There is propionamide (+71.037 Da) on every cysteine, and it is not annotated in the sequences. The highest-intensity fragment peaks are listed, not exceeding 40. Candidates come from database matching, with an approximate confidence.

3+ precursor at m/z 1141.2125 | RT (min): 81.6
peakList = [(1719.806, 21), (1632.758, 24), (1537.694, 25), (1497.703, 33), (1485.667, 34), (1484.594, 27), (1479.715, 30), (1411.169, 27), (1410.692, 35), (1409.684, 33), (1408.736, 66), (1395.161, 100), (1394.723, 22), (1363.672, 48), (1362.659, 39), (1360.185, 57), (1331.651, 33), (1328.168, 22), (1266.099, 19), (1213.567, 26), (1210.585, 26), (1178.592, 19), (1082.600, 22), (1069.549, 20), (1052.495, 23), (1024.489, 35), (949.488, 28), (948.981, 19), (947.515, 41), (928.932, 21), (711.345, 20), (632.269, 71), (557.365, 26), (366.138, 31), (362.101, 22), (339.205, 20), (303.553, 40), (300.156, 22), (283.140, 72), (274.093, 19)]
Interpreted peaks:
300.16 → b3
928.93 → y18 2+
1052.50 → y9-NH3
1069.55 → y9
1178.59 → y23-CH4SO 2+
1210.59 → y23 2+
1213.57 → y11
1266.10 → y24-H2O 2+
1328.17 → y26-CH4SO 2+
1331.65 → y25 2+
1360.19 → y26 2+
1410.69 → y27 2+
1497.70 → y28 2+
1632.76 → y16
1719.81 → y17
Peptide: LADQCTGLQ[Deamidated]GFLVFHSFGGGTGSGFTSLLM[Oxidation]ER [highly likely, 85%]
PTMs: deamidation on Q9 and oxidation on M30 | Elemental formula: C151H229N39O48S2 | Observed mass: 3420.616 Da | Residues the ladder does not order: L1-D3, L8-Q9, G10-F14, F17-T21, G22-S23, G24-R32

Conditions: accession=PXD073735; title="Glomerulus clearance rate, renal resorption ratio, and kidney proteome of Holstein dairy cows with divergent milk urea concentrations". Source organism: Bos taurus. Recorded for this sample: strain: German Holstein; material: kidney cortex and medulla; medium: total mixed ration, 15% crude protein. Digestion of the proteins employed trypsin. Instrument of acquisition: Q Exactive HF.